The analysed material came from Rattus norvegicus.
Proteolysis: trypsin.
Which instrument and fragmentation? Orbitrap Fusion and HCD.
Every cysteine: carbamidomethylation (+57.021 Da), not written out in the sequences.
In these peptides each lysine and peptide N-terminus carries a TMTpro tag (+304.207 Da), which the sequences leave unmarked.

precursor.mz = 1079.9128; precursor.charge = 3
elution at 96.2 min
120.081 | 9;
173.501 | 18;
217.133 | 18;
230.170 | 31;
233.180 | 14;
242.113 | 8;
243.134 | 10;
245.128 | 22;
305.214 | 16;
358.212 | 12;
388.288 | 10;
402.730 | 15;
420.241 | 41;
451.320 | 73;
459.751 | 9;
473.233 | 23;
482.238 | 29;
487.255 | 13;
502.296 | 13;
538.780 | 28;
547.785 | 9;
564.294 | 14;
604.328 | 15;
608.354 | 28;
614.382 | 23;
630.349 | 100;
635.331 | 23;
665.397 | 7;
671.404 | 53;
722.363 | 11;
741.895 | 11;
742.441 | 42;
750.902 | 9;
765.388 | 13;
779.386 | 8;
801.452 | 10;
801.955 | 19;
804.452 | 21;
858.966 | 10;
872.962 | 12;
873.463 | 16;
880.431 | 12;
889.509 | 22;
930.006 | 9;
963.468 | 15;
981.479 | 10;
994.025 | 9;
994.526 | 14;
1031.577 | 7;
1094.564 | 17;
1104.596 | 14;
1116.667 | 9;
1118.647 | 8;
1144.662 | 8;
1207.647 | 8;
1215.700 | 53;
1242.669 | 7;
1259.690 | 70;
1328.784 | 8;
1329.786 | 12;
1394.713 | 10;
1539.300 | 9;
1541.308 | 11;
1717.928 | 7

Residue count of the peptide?
23 residues long.

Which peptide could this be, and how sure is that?
DRIDNLIDPGSPFLEFSQFAGYK
Conf.: fairly high

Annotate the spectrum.
  120.08 immonium F
  217.13 int. PF-28
  242.11 int. PGS
  243.13 int. LE
  245.13 int. PF
  305.21 intact tag
  358.21 int. PFL
  402.73 b4^2
  420.24 b1
  451.32 y1
  459.75 b5^2
  487.26 int. PFLE
  614.38 y2
  630.35 b8^2
  671.40 y3
  741.90 b11-18^2
  742.44 y4
  750.90 b11^2
  804.45 b4
  872.96 b13^2
  873.46 b13^2 iso1
  889.51 y5
  994.03 b15^2
  994.53 b15^2 iso1
  1031.58 b6
  1104.60 y7
  1116.67 a7
  1144.66 b7
  1242.67 b8-17
  1259.69 b8